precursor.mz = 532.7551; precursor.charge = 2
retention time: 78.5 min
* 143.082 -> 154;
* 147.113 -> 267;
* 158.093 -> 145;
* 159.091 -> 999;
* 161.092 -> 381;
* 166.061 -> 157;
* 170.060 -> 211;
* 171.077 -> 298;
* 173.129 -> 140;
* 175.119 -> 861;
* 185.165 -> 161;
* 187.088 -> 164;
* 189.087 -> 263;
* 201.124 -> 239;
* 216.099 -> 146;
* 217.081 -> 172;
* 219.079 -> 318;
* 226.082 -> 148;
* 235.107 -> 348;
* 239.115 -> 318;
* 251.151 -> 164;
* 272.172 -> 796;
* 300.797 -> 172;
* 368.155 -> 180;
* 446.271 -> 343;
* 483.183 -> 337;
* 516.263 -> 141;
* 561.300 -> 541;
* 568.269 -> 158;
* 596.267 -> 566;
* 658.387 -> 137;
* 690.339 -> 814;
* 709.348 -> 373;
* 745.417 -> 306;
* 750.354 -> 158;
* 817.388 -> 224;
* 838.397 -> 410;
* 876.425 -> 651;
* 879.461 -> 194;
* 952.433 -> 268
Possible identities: {"DGM(+15.99)SAEGLLR": "90%"}
Modified residues: oxidation on M3
Chemical formula: C42H73N13O17S
Intensity explained: 11%
Bonds covered: 3 of 9
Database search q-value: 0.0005
Organism: Rattus norvegicus
Neutral mass: 1063.496 Da
Stretches of unproven order: D1-M3, A5-L9
Peaks accounted for: 175.119 is y1, 745.417 is y7, 158.093 is y1-NH3, 658.387 is y6

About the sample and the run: The sample under study is from Rattus norvegicus. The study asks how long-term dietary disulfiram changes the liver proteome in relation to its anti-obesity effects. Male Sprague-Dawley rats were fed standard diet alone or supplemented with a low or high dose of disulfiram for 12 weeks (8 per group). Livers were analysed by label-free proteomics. Recorded for this sample: strain: Sprague-Dawley; material: liver; treatment: disulfiram; dose: 100 mg/kg body weight; medium: standard diet; time: 12 weeks. The protein sample was treated with trypsin for digestion. Fragmentation by HCD; spectra measured on Q Exactive.